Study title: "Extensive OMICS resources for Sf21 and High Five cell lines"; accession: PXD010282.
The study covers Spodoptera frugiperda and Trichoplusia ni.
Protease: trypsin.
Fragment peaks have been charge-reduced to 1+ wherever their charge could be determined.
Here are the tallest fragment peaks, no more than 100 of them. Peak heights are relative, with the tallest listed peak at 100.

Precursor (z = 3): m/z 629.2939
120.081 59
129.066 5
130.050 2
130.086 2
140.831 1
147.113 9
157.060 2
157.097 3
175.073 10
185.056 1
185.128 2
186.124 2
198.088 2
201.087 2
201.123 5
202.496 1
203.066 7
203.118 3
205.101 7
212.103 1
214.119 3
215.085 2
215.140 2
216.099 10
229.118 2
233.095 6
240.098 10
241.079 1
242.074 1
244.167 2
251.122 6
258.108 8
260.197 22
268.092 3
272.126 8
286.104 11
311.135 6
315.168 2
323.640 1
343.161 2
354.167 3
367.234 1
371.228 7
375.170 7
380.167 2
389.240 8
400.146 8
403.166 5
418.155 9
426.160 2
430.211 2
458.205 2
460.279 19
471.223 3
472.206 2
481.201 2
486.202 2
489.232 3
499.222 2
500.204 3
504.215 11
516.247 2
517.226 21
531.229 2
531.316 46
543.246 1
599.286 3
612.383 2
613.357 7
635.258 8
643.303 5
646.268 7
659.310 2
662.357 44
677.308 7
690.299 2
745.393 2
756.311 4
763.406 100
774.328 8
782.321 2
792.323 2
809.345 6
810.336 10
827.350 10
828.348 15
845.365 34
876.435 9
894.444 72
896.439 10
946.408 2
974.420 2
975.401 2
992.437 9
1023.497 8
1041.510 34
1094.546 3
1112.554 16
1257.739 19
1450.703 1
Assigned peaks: 120.081 = Imm-F, 130.086 = y1-NH3+, 147.113 = y1+, 175.073 = a2+, 185.056 = b2-H2O+, 186.124 = int NV-CO, 198.088 = int TN-H2O, 201.087 = int AE, 201.123 = int VE-CO, 203.066 = b2+, 205.101 = int MT-CO, 214.119 = int NV, 215.085 = int MT-H2O, 216.099 = int TN, 229.118 = int VE, 233.095 = int MT, 240.098 = int EQ-H2O, 258.108 = int EQ, 260.197 = y2+, 272.126 = int AAE, 286.104 = b3-H2O+, 315.168 = int TNV, 343.161 = int NVE, 371.228 = y3-H2O+, 375.170 = int TMAA, 380.167 = int FMT, 389.240 = y3+, 400.146 = b4-H2O+, 403.166 = int MAAE, 418.155 = b4+, 460.279 = y4+, 471.223 = int NVEQ, 489.232 = a5+, 499.222 = b5-H2O+, 500.204 = b5-NH3+, 517.226 = b5+, 531.316 = y5+, 646.268 = b6+, 662.357 = y6+, 745.393 = y7-H2O+, 756.311 = b7-H2O+, 763.406 = y7+, 774.328 = b7+, 827.350 = b8-H2O+, 828.348 = b8-NH3+, 845.365 = b8+, 876.435 = y8-H2O+, 894.444 = y8+, 974.420 = b9-H2O+, 975.401 = b9-NH3+, 992.437 = b9+, 1023.497 = y9-H2O+, 1041.510 = y9+, 1094.546 = y10-H2O+, 1112.554 = y10+, 1450.703 = y13-H2O+
Ranked matches:
  N[Deamidated]STNVEQAFMTMAAEIK (prob. 98%)
Modifications: deamidation on N1; Chemical formula: C79H128N20O29S2; Matched intensity: 82%; Measured neutral mass: 1884.860 Da; Order not fixed by the main ion series: N1-S2, T3-N4